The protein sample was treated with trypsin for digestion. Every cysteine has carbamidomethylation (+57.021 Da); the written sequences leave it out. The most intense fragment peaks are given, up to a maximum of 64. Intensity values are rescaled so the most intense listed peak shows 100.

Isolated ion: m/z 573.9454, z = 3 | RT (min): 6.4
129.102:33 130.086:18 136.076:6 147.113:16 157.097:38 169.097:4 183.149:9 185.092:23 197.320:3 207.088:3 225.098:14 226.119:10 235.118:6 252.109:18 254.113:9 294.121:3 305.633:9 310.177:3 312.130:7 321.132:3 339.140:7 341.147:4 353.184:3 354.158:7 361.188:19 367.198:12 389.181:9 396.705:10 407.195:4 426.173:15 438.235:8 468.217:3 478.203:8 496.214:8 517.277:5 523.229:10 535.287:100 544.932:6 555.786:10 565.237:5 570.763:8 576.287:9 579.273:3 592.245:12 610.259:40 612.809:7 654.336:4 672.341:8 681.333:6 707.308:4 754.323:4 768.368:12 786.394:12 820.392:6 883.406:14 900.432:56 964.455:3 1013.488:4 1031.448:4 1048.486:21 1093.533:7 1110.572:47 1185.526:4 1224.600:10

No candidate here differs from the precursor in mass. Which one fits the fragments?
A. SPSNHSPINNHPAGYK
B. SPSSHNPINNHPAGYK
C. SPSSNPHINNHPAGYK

Option B.

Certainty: almost certain
Interpreted peaks:
535.29  y5
900.43  y8
1110.57  y10
610.26  b6
157.10  a2
129.10  y1-18
185.09  b2
1048.49  b10
252.11  internal HN
130.09  y1-17
147.11  y1
426.17  internal SSHN
883.41  y8-17
225.10  internal SH
786.39  y7
768.37  y14(2+)
592.25  b6-18
367.20  y3
523.23  internal PSSHN
555.79  y10(2+)
1224.60  y11
226.12  internal PAG
305.63  b6(2+)
389.18  internal PAGY
254.11  b3-18
576.29  internal PINNH
672.34  y6
496.21  b5
478.20  b5-18
438.24  y4
354.16  b7(2+)
339.14  internal SHN
312.13  internal SSH
1093.53  y10-17
612.81  y11(2+)
820.39  b8
681.33  y12(2+)
136.08  imm Y
544.93  y15(3+)
235.12  internal HP
169.10  internal PA
1031.45  b10-17
341.15  b4-18
1185.53  b11
707.31  b7
294.12  internal SSH-18
310.18  y2
207.09  internal SH-18
321.13  internal SHN-18
468.22  a5